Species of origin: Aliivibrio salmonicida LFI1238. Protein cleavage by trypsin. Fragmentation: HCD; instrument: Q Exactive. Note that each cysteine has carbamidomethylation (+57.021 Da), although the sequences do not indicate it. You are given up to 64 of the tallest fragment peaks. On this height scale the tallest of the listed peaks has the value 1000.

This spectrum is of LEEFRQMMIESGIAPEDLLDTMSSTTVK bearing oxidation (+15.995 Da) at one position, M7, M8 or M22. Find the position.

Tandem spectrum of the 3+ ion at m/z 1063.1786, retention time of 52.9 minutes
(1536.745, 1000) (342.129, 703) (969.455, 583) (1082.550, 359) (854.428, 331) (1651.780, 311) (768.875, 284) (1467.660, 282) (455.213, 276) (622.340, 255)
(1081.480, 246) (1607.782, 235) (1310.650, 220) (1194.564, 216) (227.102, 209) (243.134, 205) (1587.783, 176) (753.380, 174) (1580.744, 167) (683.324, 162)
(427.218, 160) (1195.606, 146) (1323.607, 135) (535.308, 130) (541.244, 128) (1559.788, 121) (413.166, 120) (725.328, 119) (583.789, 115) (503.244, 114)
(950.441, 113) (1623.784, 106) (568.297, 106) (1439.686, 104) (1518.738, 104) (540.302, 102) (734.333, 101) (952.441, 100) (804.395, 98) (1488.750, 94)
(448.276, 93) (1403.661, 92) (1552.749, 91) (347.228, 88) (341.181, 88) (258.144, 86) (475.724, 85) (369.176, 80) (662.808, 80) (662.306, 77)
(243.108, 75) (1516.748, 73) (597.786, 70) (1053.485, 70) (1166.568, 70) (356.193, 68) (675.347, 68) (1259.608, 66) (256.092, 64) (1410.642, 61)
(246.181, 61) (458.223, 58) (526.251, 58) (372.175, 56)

Modification at M7 explains b(7)(2+) at 475.724 and b(7) at 950.441; modification at M8 does not. The modification must be on M7, not on M22, to fit y(8) at 854.428, y(9) at 969.455 and y(14) at 1536.745. Site assignment: M7 (LEEFRQM(ox)MIESGIAPEDLLDTMSSTTVK).

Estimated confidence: almost certain, 98%
Explained peaks: 246.18 = y(2), 347.23 = y(3), 448.28 = y(4), 535.31 = y(5), 622.34 = y(6), 753.38 = y(7), 854.43 = y(8), 969.46 = y(9), 1310.65 = y(12), 1439.69 = y(13), 1536.75 = y(14), 768.88 = y(14)(2+), 1607.78 = y(15), 804.40 = y(15)(2+), 243.13 = b(2), 372.18 = b(3), 675.35 = b(5), 950.44 = b(7), 475.72 = b(7)(2+), 1081.48 = b(8), 541.24 = b(8)(2+), 1194.56 = b(9), 597.79 = b(9)(2+), 1323.61 = b(10), 662.31 = b(10)(2+), 1410.64 = b(11), 1467.66 = b(12), 734.33 = b(12)(2+), 1580.74 = b(13), 1651.78 = b(14), 1518.74 = y(14)-H2O, 1259.61 = b(10)-CH4SO, 1403.66 = b(12)-CH4SO, 725.33 = b(12)-H2O(2+), 1516.75 = b(13)-CH4SO, 1587.78 = b(14)-CH4SO, 1053.49 = a(8), 1166.57 = a(9), 1552.75 = a(13), 1623.78 = a(14), 227.10 = int PE, 258.14 = int SGI, 342.13 = int PED, 413.17 = int APED, 455.21 = int PEDL, 568.30 = int PEDLL, 683.32 = int PEDLLD, 662.81 = b(10)(2+) M+1